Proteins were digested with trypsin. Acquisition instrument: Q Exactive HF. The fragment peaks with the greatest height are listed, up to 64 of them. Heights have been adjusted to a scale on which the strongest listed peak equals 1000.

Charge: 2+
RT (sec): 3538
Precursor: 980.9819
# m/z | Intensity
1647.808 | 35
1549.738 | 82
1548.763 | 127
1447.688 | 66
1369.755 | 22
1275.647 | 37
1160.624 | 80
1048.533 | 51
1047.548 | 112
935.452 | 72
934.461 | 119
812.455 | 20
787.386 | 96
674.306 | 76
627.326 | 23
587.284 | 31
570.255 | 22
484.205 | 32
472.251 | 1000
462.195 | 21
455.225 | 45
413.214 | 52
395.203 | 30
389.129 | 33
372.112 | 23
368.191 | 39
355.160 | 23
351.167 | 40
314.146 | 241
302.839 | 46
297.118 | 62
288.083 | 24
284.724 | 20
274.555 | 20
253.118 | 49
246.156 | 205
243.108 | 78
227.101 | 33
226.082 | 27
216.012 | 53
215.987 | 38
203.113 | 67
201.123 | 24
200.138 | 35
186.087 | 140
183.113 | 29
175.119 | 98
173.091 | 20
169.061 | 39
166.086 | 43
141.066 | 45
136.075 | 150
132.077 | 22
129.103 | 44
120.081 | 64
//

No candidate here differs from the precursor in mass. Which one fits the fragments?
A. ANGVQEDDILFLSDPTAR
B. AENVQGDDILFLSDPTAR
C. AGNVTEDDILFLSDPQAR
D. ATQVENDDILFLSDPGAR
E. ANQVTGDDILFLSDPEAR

ANQVTGDDILFLSDPEAR, listed as E. Ion types: b and y; matched: 4 for A, 2 for B, 3 for C, 3 for D and 16 for E.

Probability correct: 99%
Fragment assignments: y1 175.12; y2 246.16; y4 472.25; y5 587.28; y6 674.31; y7 787.39; y8 934.46; y9 1047.55; y10 1160.62; y11 1275.65; y13 1447.69; y14 1548.76; y15 1647.81; b2 186.09; b3 314.15; b4 413.21; y4-NH3 455.23; y5-NH3 570.26; b2-NH3 169.06; b3-NH3 297.12; b4-H2O 395.20; int. VT-H2O 183.11; int. VT 201.12; int. PE 227.10; int. NQ 243.11; int. GDD 288.08; int. TGDD 389.13; Imm-F 120.08